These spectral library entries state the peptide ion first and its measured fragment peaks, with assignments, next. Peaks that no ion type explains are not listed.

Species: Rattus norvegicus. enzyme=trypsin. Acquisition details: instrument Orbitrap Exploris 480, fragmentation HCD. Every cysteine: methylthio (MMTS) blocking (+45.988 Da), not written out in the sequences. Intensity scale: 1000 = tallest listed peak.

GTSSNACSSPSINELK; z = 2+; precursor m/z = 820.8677
130.09 -- 68 (y1-17); 147.11 -- 111 (y1);
159.08 -- 96 (b2); 186.09 -- 58 (NA internal);
202.08 -- 69 (SN internal); 228.10 -- 157 (b3-18);
260.20 -- 105 (y2); 289.12 -- 62 (SSN internal);
315.13 -- 86 (b4-18); 430.16 -- 155 (b5-17);
500.21 -- 86 (b6-18); 501.19 -- 167 (b6-17);
503.28 -- 258 (y4); 518.22 -- 87 (b6);
800.45 -- 769 (y7); 887.48 -- 405 (y8);
974.52 -- 651 (y9); 1123.51 -- 1000 (y10);
1194.55 -- 430 (y11); 1308.59 -- 192 (y12)
Reliability: 99%

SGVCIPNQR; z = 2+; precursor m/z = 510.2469
145.06 -- 62 (b2); 175.12 -- 120 (y1);
226.12 -- 100 (b3-18); 244.13 -- 338 (b3);
393.13 -- 125 (b4); 497.25 -- 68 (y4-17);
514.27 -- 1000 (y4); 627.36 -- 202 (y5);
776.35 -- 716 (y6)
Reliability: 90%

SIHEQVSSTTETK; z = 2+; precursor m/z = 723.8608
110.07 -- 841 (immonium H); 129.10 -- 204 (y1-18);
130.09 -- 65 (y1-17); 147.11 -- 128 (y1);
173.13 -- 117 (a2); 230.15 -- 72 (y2-18);
248.16 -- 318 (y2); 267.11 -- 132 (HE internal);
320.17 -- 154 (b3-18); 338.18 -- 319 (b3);
467.23 -- 205 (b4); 595.29 -- 145 (b5);
614.79 -- 79 (y11-18(2+)); 623.80 -- 1000 (y11(2+));
680.34 -- 75 (y12(2+)); 694.36 -- 74 (b6);
753.36 -- 223 (y7); 852.43 -- 196 (y8);
963.46 -- 137 (y9-17); 980.49 -- 233 (y9);
1109.53 -- 369 (y10); 1246.60 -- 139 (y11)
Reliability: 99%

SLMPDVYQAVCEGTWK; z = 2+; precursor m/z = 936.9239
129.10 -- 81 (y1-18); 136.08 -- 90 (immonium Y);
147.11 -- 103 (y1); 159.09 -- 62 (immonium W);
173.13 -- 514 (a2); 185.09 -- 71 (PD-28 internal);
201.12 -- 896 (b2); 213.09 -- 491 (PD internal);
312.16 -- 486 (PDV internal); 332.16 -- 93 (b3);
333.19 -- 102 (y2); 344.13 -- 95 (MPD internal);
443.20 -- 76 (MPDV internal); 475.22 -- 128 (PDVY internal);
491.26 -- 154 (y4); 603.28 -- 148 (y5-17);
620.30 -- 93 (y5); 643.32 -- 56 (b6);
674.32 -- 145 (PDVYQA internal); 762.83 -- 99 (y13-17(2+));
769.30 -- 398 (y6); 771.34 -- 779 (y13(2+));
836.86 -- 239 (y14(2+)); 868.37 -- 321 (y7);
939.40 -- 606 (y8); 1050.44 -- 133 (y9-17);
1067.47 -- 494 (y9); 1230.53 -- 884 (y10);
1329.60 -- 229 (y11); 1444.62 -- 182 (y12);
1541.68 -- 1000 (y13); 1672.72 -- 62 (y14)
Reliability: 99%

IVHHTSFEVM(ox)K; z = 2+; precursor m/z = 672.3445
110.07 -- 554 (immonium H); 129.10 -- 547 (y1-18);
147.11 -- 290 (y1); 294.15 -- 145 (y2);
350.22 -- 308 (b3); 534.27 -- 220 (y9-64(2+));
566.26 -- 362 (y9(2+)); 607.28 -- 356 (y10-17(2+));
640.35 -- 456 (p-64(2+)); 857.41 -- 170 (y7);
930.47 -- 161 (y8-64); 977.43 -- 1000 (y8-17);
994.47 -- 177 (y8); 1050.54 -- 136 (b9)
Reliability: 99%